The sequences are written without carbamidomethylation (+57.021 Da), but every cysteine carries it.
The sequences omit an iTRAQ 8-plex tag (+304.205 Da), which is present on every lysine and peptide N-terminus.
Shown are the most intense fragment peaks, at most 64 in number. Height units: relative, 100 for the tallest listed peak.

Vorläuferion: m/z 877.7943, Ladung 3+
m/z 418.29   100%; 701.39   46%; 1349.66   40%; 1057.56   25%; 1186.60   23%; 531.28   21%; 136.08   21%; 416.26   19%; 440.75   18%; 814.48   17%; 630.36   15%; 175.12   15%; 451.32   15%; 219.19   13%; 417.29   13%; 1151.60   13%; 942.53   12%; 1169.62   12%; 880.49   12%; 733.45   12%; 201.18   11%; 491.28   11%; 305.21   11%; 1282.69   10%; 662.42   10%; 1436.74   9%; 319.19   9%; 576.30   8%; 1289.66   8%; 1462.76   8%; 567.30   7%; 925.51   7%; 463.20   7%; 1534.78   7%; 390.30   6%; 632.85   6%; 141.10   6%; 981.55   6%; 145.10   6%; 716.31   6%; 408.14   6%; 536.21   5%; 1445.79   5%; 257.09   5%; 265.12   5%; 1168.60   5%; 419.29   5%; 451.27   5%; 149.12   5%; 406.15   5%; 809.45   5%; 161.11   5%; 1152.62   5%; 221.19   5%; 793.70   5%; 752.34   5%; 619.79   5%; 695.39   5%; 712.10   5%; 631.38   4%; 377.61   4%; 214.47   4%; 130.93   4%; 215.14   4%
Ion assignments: 175.12 y1, 416.26 y3, 531.28 y4, 630.36 y5, 701.39 y6, 814.48 y7, 942.53 y8, 1057.56 y9, 1186.60 y10, 1349.66 y11, 1462.76 y12, 418.29 b1, 662.42 b3, 733.45 b4, 880.49 b5, 981.55 b6, 1169.62 b8, 1282.69 b9, 1445.79 b10, 925.51 y8-NH3, 1168.60 y10-H2O, 1151.60 b8-H2O, 390.30 a1, 463.20 int PFAM(ox), 136.08 imm. Y
Call: LPFAM(ox)TSTIYEDQLAVDLQR (firm)
Modified residues: oxidation on M5
Formula: C110[13C]7H187N28[15N]O37S
Share of listed intensity explained: 63%
Bonds covered: 16 of 19
Measured neutral mass: 2630.361 Da

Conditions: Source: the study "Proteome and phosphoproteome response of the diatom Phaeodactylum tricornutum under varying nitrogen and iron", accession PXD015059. The analysed material came from Phaeodactylum tricornutum. Sample details: material: cells. Digestion of the proteins employed trypsin. Acquisition instrument: LTQ Orbitrap Velos.